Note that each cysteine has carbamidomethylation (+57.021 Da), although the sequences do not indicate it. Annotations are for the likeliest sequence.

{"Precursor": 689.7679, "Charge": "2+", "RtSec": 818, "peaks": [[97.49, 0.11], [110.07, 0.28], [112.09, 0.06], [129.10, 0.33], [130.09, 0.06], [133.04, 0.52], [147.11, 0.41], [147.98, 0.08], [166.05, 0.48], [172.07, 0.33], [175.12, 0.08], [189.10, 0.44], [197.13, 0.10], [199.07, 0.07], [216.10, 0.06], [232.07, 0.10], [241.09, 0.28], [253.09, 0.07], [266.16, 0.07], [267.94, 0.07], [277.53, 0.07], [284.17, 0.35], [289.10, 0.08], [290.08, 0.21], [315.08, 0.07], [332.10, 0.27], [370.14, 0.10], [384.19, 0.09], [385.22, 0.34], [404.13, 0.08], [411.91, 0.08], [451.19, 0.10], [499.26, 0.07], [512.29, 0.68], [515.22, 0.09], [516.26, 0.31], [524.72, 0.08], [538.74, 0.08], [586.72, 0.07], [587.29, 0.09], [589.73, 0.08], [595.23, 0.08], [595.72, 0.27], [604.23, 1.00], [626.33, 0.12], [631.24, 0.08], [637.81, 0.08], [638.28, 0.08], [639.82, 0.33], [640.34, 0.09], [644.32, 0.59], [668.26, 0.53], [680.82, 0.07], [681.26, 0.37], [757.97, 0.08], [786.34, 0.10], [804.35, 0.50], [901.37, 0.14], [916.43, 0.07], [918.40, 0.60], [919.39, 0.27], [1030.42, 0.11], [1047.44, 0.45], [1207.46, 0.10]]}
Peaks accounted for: 110.07 [immonium H]; 129.10 [y1-H2O]; 130.09 [y1-NH3]; 133.04 [immonium C(cam)]; 147.11 [y1]; 172.07 [b2]; 232.07 [int. AC]; 266.16 [y2-H2O]; 284.17 [y2]; 289.10 [int. CGA]; 290.08 [int. CE]; 332.10 [b3]; 385.22 [y3]; 404.13 [int. CEN]; 451.19 [y8-NH3(2+)]; 515.22 [y9-H2O(2+)]; 516.26 [y4]; 587.29 [y5]; 595.23 [y10-H2O(2+)]; 595.72 [y10-NH3(2+)]; 604.23 [y10(2+)]; 631.24 [y11-NH3(2+)]; 644.32 [y6]; 681.26 [p-NH3(2+)]; 786.34 [y7-H2O]; 804.35 [y7]; 901.37 [y8-NH3]; 918.40 [y8]; 1047.44 [y9]; 1207.46 [y10]
Candidate: [+43.0058]-GACENCGAMTHK
P(correct): 99%
Modified residues: carbamylation on the N-terminus
Chemical formula: C51H83N19O20S3
Monoisotopic mass: 1377.5224 Da
Mass error: -0.8 ppm
Intensity explained: 62%
Bond coverage: 10 of 11
Protein's organism: Homo sapiens
Order not fixed by the main ion series: G1-A2

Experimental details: The sample originates from Homo sapiens. The sample: strain: U2OS; treatment: untreated; time: 0 h; extract: His10-SUMO-2 conjugate purification (denaturing). Digestion was done with trypsin. Fragmentation used: HCD.